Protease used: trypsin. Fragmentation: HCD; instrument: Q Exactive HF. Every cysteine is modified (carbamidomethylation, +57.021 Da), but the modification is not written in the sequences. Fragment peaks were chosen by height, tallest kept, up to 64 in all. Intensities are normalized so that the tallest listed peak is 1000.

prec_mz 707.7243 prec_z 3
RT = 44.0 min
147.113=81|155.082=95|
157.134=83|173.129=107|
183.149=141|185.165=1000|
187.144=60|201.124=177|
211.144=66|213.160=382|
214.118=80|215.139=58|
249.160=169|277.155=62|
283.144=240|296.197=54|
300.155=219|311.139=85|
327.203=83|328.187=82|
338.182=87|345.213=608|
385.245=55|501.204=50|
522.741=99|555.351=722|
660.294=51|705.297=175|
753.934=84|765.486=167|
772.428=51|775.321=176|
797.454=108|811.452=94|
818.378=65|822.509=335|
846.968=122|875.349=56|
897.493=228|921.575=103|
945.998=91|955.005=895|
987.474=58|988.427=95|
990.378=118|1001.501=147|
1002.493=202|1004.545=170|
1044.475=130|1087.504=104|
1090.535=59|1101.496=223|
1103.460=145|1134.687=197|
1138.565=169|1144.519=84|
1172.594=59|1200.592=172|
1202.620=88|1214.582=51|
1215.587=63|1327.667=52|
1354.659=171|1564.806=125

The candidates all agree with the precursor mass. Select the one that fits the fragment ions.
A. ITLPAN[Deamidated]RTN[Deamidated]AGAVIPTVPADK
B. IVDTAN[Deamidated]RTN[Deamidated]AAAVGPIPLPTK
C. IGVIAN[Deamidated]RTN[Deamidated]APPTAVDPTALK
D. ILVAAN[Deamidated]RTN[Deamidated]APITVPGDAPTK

IVDTAN[Deamidated]RTN[Deamidated]AAAVGPIPLPTK, option B. Match counts for b and y ions: 3 for A, 17 for B, 2 for C and 3 for D.

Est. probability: 99%
Peak assignments: y1 (147.11) | y3 (345.21) | y5 (555.35) | y7 (765.49) | y8 (822.51) | y9 (921.58) | y12 (1134.69) | y15++ (753.93) | y16++ (811.45) | y17++ (846.97) | y18++ (897.49) | y19++ (955.01) | y20++ (1004.55) | b2 (213.16) | b3 (328.19) | b9 (987.47) | b12 (1200.59) | y3-H2O (327.20) | y19-H2O++ (946.00) | a2 (185.17) | a12 (1172.59) | int. GP (155.08) | int. PI-CO (183.15) | int. PI (211.14) | int. AAA (214.12)